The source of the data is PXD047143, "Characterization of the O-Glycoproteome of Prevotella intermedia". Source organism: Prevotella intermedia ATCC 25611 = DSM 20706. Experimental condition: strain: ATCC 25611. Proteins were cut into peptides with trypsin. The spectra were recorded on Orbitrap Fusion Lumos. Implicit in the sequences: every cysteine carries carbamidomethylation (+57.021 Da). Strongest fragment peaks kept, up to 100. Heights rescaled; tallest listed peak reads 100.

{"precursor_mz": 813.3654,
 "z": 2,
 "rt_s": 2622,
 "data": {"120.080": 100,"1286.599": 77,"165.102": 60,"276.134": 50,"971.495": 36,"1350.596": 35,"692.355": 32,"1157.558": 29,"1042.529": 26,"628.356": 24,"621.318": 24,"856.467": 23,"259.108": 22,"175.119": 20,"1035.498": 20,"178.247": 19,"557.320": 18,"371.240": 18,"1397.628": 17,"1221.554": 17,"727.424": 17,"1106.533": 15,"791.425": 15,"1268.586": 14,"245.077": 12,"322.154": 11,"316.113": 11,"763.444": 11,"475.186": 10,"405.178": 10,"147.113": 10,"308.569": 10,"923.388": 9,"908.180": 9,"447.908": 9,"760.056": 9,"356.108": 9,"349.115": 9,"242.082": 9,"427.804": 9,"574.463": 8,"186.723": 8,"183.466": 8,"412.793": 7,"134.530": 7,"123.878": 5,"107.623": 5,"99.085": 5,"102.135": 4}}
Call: FQEDADEVAWLM(+15.99)R, probability 0.99
Mods: oxidation on M12
Calculated mass: 1624.7192 Da
Mass error: -1.8 ppm
Backbone bonds with an ion: 9 of 12
Explained peaks:
F immonium 120.08
y1 175.12
b2-NH3 259.11
b2 276.13
int(EDA) 316.11
y2 322.15
y3-CH4SO 371.24
b3 405.18
y4-CH4SO 557.32
y4 621.32
y5-CH4SO 628.36
y5 692.36
y6-CH4SO 727.42
y6 791.43
y7-CH4SO 856.47
y8-CH4SO 971.50
y8 1035.50
y9-CH4SO 1042.53
y9 1106.53
y10-CH4SO 1157.56
y10 1221.55
y11-CH4SO 1286.60
y11 1350.60